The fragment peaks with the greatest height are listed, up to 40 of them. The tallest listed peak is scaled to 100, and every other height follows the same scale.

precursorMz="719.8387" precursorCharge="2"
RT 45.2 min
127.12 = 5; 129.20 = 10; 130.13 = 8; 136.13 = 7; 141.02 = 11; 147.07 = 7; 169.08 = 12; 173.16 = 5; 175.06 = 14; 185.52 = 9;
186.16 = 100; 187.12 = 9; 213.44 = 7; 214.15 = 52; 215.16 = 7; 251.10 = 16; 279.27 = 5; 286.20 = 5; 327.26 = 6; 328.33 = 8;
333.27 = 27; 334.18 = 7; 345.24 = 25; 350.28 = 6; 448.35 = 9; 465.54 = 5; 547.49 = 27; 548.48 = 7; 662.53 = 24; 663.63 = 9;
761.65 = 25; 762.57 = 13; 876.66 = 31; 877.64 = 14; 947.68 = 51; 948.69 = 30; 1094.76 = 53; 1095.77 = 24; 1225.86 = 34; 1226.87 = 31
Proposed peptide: NVMFAN(+0.98)VDVDSAR
ID confidence: highly likely
Chemical formula: C60H95N17O22S
Calculated monoisotopic mass: 1437.6558 Da
Share of listed intensity explained: 82%
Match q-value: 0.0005
Observed mass: 1437.663 Da
Assigned peaks:
186.16 a2
1094.76 y10
214.15 b2
947.68 y9
1225.86 y11
1226.87 y11 13C
876.66 y8
948.69 y9 13C
547.49 y5
333.27 y3
761.65 y7
345.24 b3
662.53 y6
1095.77 y10 13C
877.64 y8 13C
175.06 y1
762.57 y7 13C
663.63 y6 13C
448.35 y4
328.33 b3-NH3
548.48 y5 13C
327.26 b3-H2O
465.54 y9-H2O^2

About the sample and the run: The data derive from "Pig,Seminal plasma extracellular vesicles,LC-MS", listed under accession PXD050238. Biological source: Sus scrofa domesticus. Protease used: trypsin. MS instrument: Orbitrap Fusion | fragmentation: HCD. Fragment masses are of low resolution, good to about 0.5 m/z.